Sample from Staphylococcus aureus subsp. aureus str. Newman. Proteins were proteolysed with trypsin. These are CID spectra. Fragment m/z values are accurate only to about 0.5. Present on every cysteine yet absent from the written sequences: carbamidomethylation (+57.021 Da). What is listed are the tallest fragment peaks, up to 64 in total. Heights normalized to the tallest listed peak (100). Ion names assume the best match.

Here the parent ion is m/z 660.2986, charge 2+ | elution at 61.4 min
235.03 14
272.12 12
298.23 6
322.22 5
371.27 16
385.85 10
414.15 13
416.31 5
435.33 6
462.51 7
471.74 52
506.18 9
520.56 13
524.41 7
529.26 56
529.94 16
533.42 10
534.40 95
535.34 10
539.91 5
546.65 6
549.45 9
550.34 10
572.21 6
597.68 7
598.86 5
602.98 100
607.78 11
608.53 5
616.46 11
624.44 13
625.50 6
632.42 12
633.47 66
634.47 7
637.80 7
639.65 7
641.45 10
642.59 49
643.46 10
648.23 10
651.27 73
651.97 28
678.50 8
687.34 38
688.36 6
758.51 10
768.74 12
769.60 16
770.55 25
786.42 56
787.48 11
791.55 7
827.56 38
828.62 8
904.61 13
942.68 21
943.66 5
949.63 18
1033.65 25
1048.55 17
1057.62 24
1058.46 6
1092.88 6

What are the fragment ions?
371.27 y3 | 385.85 y6²⁺ | 471.74 y8²⁺ | 529.26 y9²⁺ | 534.40 y4 | 535.34 y4 isotope | 550.34 b5 | 602.98 y10²⁺ | 616.46 y5-NH3 | 633.47 y5 | 634.47 y5 isotope | 651.27 precursor-H2O²⁺ | 687.34 b6 | 688.36 b6 isotope | 770.55 y6 | 786.42 b7 | 787.48 b7 isotope | 827.56 y7 | 828.62 y7 isotope | 942.68 y8 | 943.66 y8 isotope | 949.63 b8 | 1048.55 b9 | 1057.62 y9 | 1058.46 y9 isotope

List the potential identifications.
DFDDGHVYVSR[Label:13C(6)15N(4)] (prob. 0.99)

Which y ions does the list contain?
y3, y4, y5, y6, y7, y8, y9 and y10.